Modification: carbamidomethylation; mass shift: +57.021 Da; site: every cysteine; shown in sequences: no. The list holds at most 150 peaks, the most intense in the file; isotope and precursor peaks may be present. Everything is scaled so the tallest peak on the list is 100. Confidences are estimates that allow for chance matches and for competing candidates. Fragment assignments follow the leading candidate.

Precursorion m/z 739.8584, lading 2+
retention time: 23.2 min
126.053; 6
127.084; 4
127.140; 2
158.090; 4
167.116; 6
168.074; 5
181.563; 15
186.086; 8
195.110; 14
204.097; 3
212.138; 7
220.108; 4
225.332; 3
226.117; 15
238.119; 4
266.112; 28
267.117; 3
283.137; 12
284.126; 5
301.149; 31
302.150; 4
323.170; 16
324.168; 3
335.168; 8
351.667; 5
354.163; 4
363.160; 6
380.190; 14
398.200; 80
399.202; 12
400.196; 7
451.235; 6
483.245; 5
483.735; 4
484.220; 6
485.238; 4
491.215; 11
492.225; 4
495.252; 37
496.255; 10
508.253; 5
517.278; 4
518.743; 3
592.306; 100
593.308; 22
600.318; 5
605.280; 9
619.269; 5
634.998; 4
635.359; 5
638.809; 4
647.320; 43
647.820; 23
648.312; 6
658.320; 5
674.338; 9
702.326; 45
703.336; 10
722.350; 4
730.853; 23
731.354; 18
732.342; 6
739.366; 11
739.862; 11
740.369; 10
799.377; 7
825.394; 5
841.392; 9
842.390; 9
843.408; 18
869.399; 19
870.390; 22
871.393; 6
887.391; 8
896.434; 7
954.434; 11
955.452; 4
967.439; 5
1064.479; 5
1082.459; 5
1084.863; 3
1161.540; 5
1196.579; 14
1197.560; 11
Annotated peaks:
m/z 158.090: a2
m/z 167.116: PP-CO internal
m/z 168.074: b2-H2O
m/z 186.086: b2
m/z 195.110: PP internal
m/z 204.097: y2
m/z 226.117: PQ internal
m/z 266.112: b3-NH3
m/z 267.117: b3-NH3 iso1
m/z 283.137: b3
m/z 284.126: y3-NH3
m/z 301.149: y3
m/z 302.150: y3 iso1
m/z 323.170: PPQ internal
m/z 363.160: b4-NH3
m/z 380.190: b4
m/z 398.200: y4
m/z 399.202: y4 iso1
m/z 483.735: b10-H2O 2+
m/z 484.220: b10-NH3 2+
m/z 491.215: b5-NH3
m/z 495.252: y5
m/z 496.255: y5 iso1
m/z 508.253: b5
m/z 517.278: PPPPQ internal
m/z 592.306: y6
m/z 593.308: y6 iso1
m/z 605.280: PQQGGH internal
m/z 638.809: y13-NH3 2+
m/z 647.320: y13 2+
m/z 647.820: y13 2+ iso1
m/z 730.853: prec-H2O 2+
m/z 731.354: prec-H2O 2+ iso1
m/z 732.342: b8-H2O
m/z 843.408: y9
m/z 869.399: b9-H2O
m/z 870.390: b9-NH3
m/z 871.393: b9-NH3 iso1
m/z 954.434: y10-NH3
m/z 967.439: b10-NH3
m/z 1064.479: b11-NH3
m/z 1161.540: b12-NH3
m/z 1196.579: y12
Putative peptide: QGPPQQGGHPPPPQG, probability 99%
Mods: none
Calculated monoisotopic mass: 1477.7062 Da
Explained intensity: 70%
Source protein: Salivary acidic proline-rich phosphoprotein 1/2 (PRH1, P02810)
Residues: 92-106
Residues whose order the peaks leave open: Q1-G2, G7-H9, Q14-G15

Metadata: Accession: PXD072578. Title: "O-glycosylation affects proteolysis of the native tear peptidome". Species of origin: Homo sapiens. The sample: material: tear fluid; extract: endogenous peptides (10 kDa filtrate). Which protease was used? None; the peptides were measured undigested. The measurements used Orbitrap Eclipse as the mass spectrometer and HCD for fragmentation.